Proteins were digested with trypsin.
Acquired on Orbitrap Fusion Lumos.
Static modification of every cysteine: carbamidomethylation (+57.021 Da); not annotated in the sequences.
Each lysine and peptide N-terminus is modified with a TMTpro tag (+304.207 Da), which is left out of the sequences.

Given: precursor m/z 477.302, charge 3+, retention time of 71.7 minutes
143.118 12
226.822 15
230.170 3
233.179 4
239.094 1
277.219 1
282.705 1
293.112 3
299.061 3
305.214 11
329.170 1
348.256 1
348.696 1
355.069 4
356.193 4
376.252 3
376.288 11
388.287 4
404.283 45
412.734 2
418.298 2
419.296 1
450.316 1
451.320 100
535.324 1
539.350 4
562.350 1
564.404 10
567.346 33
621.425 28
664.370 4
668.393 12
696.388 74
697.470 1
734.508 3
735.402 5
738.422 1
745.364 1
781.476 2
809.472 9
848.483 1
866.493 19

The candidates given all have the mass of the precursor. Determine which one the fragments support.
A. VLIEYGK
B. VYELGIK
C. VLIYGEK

B, VYELGIK.

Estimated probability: 99%
Fragment annotation:
282.705	y2++
293.112	int. YE
305.214	tag ion
376.288	a1
404.283	b1
451.320	y1
539.350	a2
564.404	y2
567.346	b2
621.425	y3
668.393	a3
696.388	b3
734.508	y4
781.476	a4
809.472	b4
848.483	b5-H2O
866.493	b5